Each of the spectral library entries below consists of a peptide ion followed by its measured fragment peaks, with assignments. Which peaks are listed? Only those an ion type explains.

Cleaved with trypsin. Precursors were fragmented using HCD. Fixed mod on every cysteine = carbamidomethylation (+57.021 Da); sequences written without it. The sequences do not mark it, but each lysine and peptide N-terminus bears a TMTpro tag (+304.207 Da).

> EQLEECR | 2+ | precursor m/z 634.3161
BEGIN PEAKS
102.0554 ; intensité 12 "imm(E)"
112.0873 ; intensité 15 "imm(R-NH3)"
158.0925 ; intensité 20 "y_1-NH3"
175.1190 ; intensité 57 "y_1"
305.2145 ; intensité 12 "cleaved tag"
318.1231 ; intensité 28 "y_2-NH3"
335.1495 ; intensité 100 "y_2"
371.1924 ; intensité 5 "int(QLE)"
434.2570 ; intensité 25 "b_1"
447.1650 ; intensité 6 "y_3-NH3"
464.1924 ; intensité 35 "y_3"
562.3157 ; intensité 37 "b_2"
593.2347 ; intensité 8 "y_4"
647.4041 ; intensité 7 "a_3"
675.3996 ; intensité 24 "b_3"
706.3183 ; intensité 11 "y_5"
776.4470 ; intensité 6 "a_4"
804.4425 ; intensité 33 "b_4"
816.3644 ; intensité 6 "y_6-H2O"
817.3491 ; intensité 9 "y_6-NH3"
834.3770 ; intensité 31 "y_6"
933.4841 ; intensité 23 "b_5"
END PEAKS
Confidence: firm

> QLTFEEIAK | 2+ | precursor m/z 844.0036
BEGIN PEAKS
101.0715 ; intensité 10 "imm(Q)"
120.0812 ; intensité 21 "imm(F)"
305.2148 ; intensité 71 "cleaved tag"
405.2795 ; intensité 9 "a_1"
433.2736 ; intensité 70 "b_1"
451.3203 ; intensité 89 "y_1"
505.3309 ; intensité 15 "y_2-NH3"
518.3632 ; intensité 51 "a_2"
522.3571 ; intensité 24 "y_2"
546.3579 ; intensité 100 "b_2"
635.4406 ; intensité 13 "y_3"
647.4056 ; intensité 16 "b_3"
794.4736 ; intensité 12 "b_4"
923.5182 ; intensité 14 "b_5"
1052.5620 ; intensité 28 "b_6"
1165.6385 ; intensité 13 "b_7"
END PEAKS
Confidence: firm

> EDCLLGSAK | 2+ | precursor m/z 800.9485
BEGIN PEAKS
305.2148 ; intensité 42 "cleaved tag"
389.1493 ; intensité 6 "int(DCL)"
406.2626 ; intensité 10 "a_1"
434.2578 ; intensité 40 "b_1"
451.3204 ; intensité 66 "y_1"
505.3314 ; intensité 6 "y_2-NH3"
522.3580 ; intensité 39 "y_2"
549.2849 ; intensité 69 "b_2"
609.3898 ; intensité 32 "y_3"
666.4114 ; intensité 100 "y_4"
681.3214 ; intensité 16 "a_3"
709.3156 ; intensité 57 "b_3"
779.4955 ; intensité 47 "y_5"
791.9393 ; intensité 8 "p-H2O 2+"
794.4026 ; intensité 35 "a_4"
822.3995 ; intensité 79 "b_4"
892.5767 ; intensité 13 "y_6"
907.4871 ; intensité 14 "a_5"
935.4842 ; intensité 70 "b_5"
992.5062 ; intensité 31 "b_6"
1051.5392 ; intensité 7 "a_7"
1052.6128 ; intensité 26 "y_7"
1061.5266 ; intensité 14 "b_7-H2O"
1079.5370 ; intensité 29 "b_7"
1132.5630 ; intensité 13 "b_8-H2O"
1150.5746 ; intensité 15 "b_8"
1167.6373 ; intensité 16 "y_8"
END PEAKS
Confidence: firm

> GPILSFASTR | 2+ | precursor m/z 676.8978
BEGIN PEAKS
112.0873 ; intensité 13 "imm(R-NH3)"
120.0811 ; intensité 66 "imm(F)"
158.0925 ; intensité 23 "y_1-NH3"
175.1191 ; intensité 96 "y_1"
259.1403 ; intensité 24 "y_2-NH3"
276.1669 ; intensité 19 "y_2"
305.2146 ; intensité 100 "cleaved tag"
324.2284 ; intensité 15 "int(PIL)"
346.1725 ; intensité 20 "y_3-NH3"
362.2361 ; intensité 69 "b_1"
363.1988 ; intensité 17 "y_3"
434.2344 ; intensité 16 "y_4"
544.3783 ; intensité 24 "a_3"
572.3733 ; intensité 80 "b_3"
581.3047 ; intensité 17 "y_5"
667.8909 ; intensité 18 "p-H2O 2+"
668.3376 ; intensité 27 "y_6"
685.4570 ; intensité 44 "b_4"
754.4786 ; intensité 40 "b_5-H2O"
772.4891 ; intensité 49 "b_5"
781.4207 ; intensité 28 "y_7"
990.5959 ; intensité 18 "b_7"
991.5569 ; intensité 51 "y_9"
END PEAKS
Confidence: firm

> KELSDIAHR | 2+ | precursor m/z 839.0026
BEGIN PEAKS
110.0716 ; intensité 14 "imm(H)"
158.0928 ; intensité 4 "y_1-NH3"
175.1190 ; intensité 55 "y_1"
295.1518 ; intensité 6 "y_2-NH3"
305.2147 ; intensité 10 "cleaved tag"
312.1776 ; intensité 9 "y_2"
383.2148 ; intensité 11 "y_3"
479.2731 ; intensité 4 "y_4-NH3"
496.2993 ; intensité 100 "y_4"
591.3528 ; intensité 6 "b_5 2+"
611.3258 ; intensité 5 "y_5"
647.8981 ; intensité 4 "b_6 2+"
683.4117 ; intensité 6 "b_7 2+"
698.3601 ; intensité 5 "y_6"
737.5160 ; intensité 9 "b_1"
751.9439 ; intensité 5 "b_8 2+"
811.4425 ; intensité 14 "y_7"
829.9995 ; intensité 9 "p-H2O 2+"
830.4927 ; intensité 21 "p-NH3 2+"
866.5568 ; intensité 7 "b_2"
940.4866 ; intensité 8 "y_8"
979.6442 ; intensité 5 "b_3"
1181.7032 ; intensité 41 "b_5"
1294.7860 ; intensité 7 "b_6"
1365.8271 ; intensité 11 "b_7"
END PEAKS
Confidence: firm